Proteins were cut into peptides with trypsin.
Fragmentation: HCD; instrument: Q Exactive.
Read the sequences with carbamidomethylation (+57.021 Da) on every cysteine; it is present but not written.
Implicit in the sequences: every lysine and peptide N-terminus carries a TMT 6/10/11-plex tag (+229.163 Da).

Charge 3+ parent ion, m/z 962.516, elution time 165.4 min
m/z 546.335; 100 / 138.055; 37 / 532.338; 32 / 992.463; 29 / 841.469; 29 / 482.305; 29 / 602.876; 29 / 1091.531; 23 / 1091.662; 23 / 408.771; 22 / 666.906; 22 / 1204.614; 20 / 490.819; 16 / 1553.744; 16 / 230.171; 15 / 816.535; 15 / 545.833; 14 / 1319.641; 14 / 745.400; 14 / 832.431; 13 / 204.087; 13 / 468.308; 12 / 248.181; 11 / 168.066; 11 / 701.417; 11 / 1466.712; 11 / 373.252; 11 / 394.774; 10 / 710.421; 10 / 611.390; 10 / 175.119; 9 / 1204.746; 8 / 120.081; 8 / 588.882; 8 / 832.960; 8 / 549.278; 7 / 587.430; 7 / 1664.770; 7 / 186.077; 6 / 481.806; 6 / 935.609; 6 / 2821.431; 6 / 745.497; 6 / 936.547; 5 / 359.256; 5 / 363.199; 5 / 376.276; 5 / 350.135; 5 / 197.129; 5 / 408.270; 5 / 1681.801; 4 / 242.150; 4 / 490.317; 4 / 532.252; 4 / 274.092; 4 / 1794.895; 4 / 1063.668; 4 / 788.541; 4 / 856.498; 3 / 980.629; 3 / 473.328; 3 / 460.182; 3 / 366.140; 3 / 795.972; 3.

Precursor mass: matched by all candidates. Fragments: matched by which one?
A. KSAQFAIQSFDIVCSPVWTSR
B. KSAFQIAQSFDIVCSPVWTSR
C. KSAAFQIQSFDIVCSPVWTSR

C fits best.

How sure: 99%
Peak labels: 120.081 imm. F, 175.119 y1+, 197.129 PV internal, 230.171 intact tag, 242.150 QI internal, 350.135 SFD internal, 363.199 y3+, 373.252 b3++, 408.771 b4++, 482.305 b5++, 532.252 y4-NH3+, 546.335 b6++, 549.278 y4+, 587.430 b1+, 602.876 b7++, 666.906 b8++, 701.417 b9-H2O++, 710.421 b9++, 745.400 y6+, 745.497 b3+, 788.541 a4+, 816.535 b4+, 832.431 y7+, 832.960 b11-NH3++, 841.469 b11++, 992.463 y8+, 1063.668 a6+, 1091.531 y9+, 1091.662 b6+, 1204.614 y10+, 1204.746 b7+, 1319.641 y11+, 1466.712 y12+, 1553.744 y13+, 1664.770 y14-NH3+, 1681.801 y14+, 1794.895 y15+